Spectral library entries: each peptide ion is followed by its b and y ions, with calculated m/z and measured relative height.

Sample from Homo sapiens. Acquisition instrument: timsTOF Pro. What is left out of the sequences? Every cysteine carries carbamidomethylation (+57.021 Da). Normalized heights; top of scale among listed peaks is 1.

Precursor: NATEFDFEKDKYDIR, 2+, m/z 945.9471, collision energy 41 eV
288.203 -- 0.62 [y2]
566.293 -- 1.00 [y4]
694.388 -- 0.74 [y5]
809.415 -- 0.94 [y6]
954.384 -- 0.20 [b8]
1213.621 -- 0.44 [y9]
1328.648 -- 0.52 [y10]

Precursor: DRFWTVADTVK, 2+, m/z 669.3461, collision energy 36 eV
246.181 -- 0.37 [y2]
272.135 -- 0.65 [b2]
347.229 -- 0.55 [y3]
419.204 -- 0.55 [b3]
462.256 -- 0.46 [y4]
533.293 -- 0.33 [y5]
605.283 -- 0.27 [b4]
632.361 -- 0.37 [y6]
706.331 -- 1.00 [b5]
733.409 -- 0.49 [y7]
805.399 -- 0.76 [b6]
876.436 -- 0.32 [b7]
919.488 -- 0.29 [y8]
991.463 -- 0.13 [b8]
1066.557 -- 0.08 [y9]
1092.511 -- 0.74 [b9]
1191.579 -- 0.46 [b10]

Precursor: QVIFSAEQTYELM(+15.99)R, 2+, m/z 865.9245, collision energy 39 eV
228.134 -- 0.92 [b2]
322.154 -- 0.42 [y2]
341.218 -- 0.42 [b3]
435.238 -- 0.31 [y3]
488.287 -- 0.38 [b4]
564.281 -- 1.00 [y4]
575.319 -- 0.24 [b5]
646.356 -- 0.45 [b6]
727.344 -- 0.35 [y5]
775.398 -- 0.43 [b7]
828.392 -- 0.10 [y6]
903.457 -- 0.15 [b8]
956.451 -- 0.26 [y7]
1004.505 -- 0.17 [b9]
1085.493 -- 0.07 [y8]
1156.530 -- 0.21 [y9]
1243.562 -- 0.42 [y10]
1390.631 -- 0.42 [y11]
1503.715 -- 0.27 [y12]

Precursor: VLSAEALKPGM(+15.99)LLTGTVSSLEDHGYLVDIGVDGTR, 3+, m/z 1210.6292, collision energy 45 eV
333.188 -- 0.54 [y3]
371.229 -- 0.64 [b4]
448.215 -- 0.24 [y4]
571.309 -- 0.61 [b6]
604.305 -- 0.47 [y6]
684.393 -- 0.63 [b7]
717.389 -- 0.12 [y7]
758.873 -- 0.53 [y14(2+)]
812.488 -- 0.38 [b8]
849.479 -- 0.16 [b17(2+)]
1044.568 -- 0.27 [y10]
1115.088 -- 0.36 [b22(2+)]
1146.061 -- 0.68 [y22(2+)]
1183.617 -- 1.00 [b23(2+)]
1207.632 -- 0.11 [y11]
1293.660 -- 0.52 [b25(2+)]
1457.249 -- 0.77 [b28(2+)]
1473.747 -- 0.58 [y28(2+)]